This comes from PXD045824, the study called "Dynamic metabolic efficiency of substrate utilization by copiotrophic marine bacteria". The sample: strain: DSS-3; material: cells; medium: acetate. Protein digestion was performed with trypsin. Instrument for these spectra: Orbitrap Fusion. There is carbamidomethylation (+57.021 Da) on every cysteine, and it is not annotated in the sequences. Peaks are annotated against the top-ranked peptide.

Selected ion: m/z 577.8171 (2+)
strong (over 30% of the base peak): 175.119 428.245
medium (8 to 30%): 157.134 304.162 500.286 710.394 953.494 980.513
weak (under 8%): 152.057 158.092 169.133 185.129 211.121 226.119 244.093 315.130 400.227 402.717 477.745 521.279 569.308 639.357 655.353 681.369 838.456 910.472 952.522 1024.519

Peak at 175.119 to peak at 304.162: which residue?
The gap comes to 129.043. The residue that fits is glutamate (E), residue mass 129.043.

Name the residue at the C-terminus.
Arginine (R)

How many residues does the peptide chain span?
Number of residues: 11.

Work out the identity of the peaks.
175.119: y1, 304.162: y2, 500.286: y4, 428.245: y8 2+, 521.279: y10 2+, 185.129: b2, 655.353: b7, 980.513: b10, 158.092: y1-NH3, 639.357: y5-NH3, 710.394: y6-NH3, 838.456: y8-NH3, 1024.519: y10-NH3, 157.134: a2, 952.522: a10, 569.308: p-NH3 2+, 244.093: int. ADG, 315.130: int. ADGA

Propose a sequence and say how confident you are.
LADGAARPVER
Est. probability: 99%

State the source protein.
PAN domain protein (SPO0133, Q5LWT4, Ruegeria pomeroyi), residues 804 to 814.

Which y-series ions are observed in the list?
y1, y2, y4, y8 and y10.

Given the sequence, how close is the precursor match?
The theoretical value, m/z 577.8175, yields a relative error of -0.6 ppm.